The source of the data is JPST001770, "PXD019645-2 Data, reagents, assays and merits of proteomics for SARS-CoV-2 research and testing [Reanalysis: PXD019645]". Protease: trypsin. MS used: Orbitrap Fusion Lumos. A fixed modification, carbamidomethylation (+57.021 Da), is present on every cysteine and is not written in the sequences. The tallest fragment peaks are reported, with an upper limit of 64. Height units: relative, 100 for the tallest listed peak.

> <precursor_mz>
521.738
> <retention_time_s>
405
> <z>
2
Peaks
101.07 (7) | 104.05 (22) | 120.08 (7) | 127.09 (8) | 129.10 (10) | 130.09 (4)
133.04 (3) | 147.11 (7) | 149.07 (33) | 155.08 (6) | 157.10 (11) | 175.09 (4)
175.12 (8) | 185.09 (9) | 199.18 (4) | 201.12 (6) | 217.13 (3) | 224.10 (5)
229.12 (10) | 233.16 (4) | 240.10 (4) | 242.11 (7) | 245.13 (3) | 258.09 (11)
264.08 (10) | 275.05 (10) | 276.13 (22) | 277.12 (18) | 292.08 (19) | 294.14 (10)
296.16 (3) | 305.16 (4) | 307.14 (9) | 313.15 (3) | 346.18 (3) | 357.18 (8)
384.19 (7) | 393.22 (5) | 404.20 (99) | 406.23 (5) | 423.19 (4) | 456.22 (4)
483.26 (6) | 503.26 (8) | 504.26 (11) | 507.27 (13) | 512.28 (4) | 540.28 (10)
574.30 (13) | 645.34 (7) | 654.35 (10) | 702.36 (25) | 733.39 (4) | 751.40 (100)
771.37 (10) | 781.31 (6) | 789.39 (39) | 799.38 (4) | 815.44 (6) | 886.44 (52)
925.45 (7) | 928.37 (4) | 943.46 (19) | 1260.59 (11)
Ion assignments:
y1 +K 147.11
y4 +TSA 406.23
y5 +T 507.27
y6 +F 654.35
y7 +P 751.40
y8^2 +C 456.22
b2 +MC 292.08
y1-H2O 129.10
y1-NH3 130.09
y2-NH3 201.12
y7-H2O 733.39
a2 264.08
internal PFT 346.18
imm M 104.05
imm F 120.08
imm C(cam) 133.04
Sequences that fit: {"MCPFTTSAK": 0.99}
Theoretical neutral mass: 1041.4623 Da
Matched intensity: 28%
Bond coverage: 6 of 8
Measured neutral mass: 1041.461 Da
Stretches of unproven order: T6-A8